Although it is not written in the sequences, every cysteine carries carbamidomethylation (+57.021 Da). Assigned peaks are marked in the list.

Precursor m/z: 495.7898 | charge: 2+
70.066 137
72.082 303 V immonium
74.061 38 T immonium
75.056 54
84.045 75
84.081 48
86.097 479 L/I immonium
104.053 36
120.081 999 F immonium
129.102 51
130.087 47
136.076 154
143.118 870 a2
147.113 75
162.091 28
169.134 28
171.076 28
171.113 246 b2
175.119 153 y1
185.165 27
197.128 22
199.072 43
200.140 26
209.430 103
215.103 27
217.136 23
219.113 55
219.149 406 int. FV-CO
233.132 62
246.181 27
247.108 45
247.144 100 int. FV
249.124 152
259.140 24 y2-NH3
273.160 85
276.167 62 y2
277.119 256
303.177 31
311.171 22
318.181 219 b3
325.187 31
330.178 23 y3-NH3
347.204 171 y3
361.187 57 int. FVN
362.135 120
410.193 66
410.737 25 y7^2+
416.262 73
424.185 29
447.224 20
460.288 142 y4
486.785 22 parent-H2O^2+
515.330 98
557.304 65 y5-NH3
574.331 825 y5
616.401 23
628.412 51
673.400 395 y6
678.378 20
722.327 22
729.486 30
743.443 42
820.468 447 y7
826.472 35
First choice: GIFVNLATR 99%
Formula: C45H75N13O12
Error: -0.8 ppm
Share of listed intensity explained: 71%
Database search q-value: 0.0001
Neutral mass: 989.565 Da
Residues whose order the peaks leave open: G1-I2

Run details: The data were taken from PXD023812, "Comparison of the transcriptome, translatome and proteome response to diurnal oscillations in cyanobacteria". Species: Synechocystis sp. PCC 6803 substr. GT-I. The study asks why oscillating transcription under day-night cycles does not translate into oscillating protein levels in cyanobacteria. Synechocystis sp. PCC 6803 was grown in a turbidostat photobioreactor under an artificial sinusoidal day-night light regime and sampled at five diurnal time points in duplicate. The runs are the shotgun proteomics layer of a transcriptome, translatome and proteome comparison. Sample details: strain: PCC 6803 substrain GT-I; material: cells; medium: BG-11; setting: turbidostat photobioreactor, artificial day-night light regime, 7% CO2. Enzymatic digestion was performed using trypsin. Mass spectrometer: Q Exactive HF. Fragmentation method: HCD.